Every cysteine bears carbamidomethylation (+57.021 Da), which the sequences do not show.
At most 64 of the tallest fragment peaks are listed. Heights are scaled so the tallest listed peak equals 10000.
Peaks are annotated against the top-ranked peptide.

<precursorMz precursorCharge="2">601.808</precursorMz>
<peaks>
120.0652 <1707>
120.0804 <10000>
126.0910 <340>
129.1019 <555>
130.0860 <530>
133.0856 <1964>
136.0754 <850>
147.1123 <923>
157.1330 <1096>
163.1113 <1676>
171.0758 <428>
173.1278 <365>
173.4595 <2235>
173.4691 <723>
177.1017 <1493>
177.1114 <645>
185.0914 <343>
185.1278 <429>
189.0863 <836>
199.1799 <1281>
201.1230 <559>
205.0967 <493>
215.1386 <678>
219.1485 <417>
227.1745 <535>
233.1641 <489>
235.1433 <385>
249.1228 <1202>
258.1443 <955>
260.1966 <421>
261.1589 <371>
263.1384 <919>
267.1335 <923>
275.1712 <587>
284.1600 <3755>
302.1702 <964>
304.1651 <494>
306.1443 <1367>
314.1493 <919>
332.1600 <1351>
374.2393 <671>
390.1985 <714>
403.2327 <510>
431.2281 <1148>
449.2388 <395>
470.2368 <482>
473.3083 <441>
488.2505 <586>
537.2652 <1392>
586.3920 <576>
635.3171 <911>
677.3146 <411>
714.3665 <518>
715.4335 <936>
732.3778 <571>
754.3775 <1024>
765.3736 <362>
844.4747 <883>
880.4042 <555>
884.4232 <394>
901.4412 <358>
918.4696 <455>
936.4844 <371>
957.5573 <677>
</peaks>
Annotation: 120.0652 y1, 267.1335 y2, 754.3775 y7, 901.4412 y8, 189.0863 b2, 302.1702 b3, 449.2388 b4, 936.4844 b9, 249.1228 y2-H2O, 306.1443 y3-H2O, 171.0758 b2-H2O, 284.1600 b3-H2O, 431.2281 b4-H2O, 918.4696 b9-H2O, 177.1017 internal-GF-CO, 185.0914 internal-PS, 205.0967 internal-GF, 215.1386 internal-TI, 233.1641 internal-IF-CO, 261.1589 internal-IF, 304.1651 internal-FVG, 314.1493 internal-FPS-H2O, 332.1600 internal-FPS, 488.2505 internal-PSFVG, 635.3171 internal-PSFVGF, 120.0804 imm F
Assignment: STIFPSFVGFT
Confidence: firm
PTMs: none; Matched intensity: 54%; Backbone bonds with an ion: 5 of 10; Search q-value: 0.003; Peptide ends: one end was not made by the enzyme

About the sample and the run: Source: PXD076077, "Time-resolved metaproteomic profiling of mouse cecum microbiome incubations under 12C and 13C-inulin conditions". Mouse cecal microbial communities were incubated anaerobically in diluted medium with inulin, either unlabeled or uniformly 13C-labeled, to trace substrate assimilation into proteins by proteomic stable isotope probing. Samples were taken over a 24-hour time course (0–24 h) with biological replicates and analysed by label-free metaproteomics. Digestion was done with trypsin. The instrument was Orbitrap Fusion, and the fragmentation method was HCD.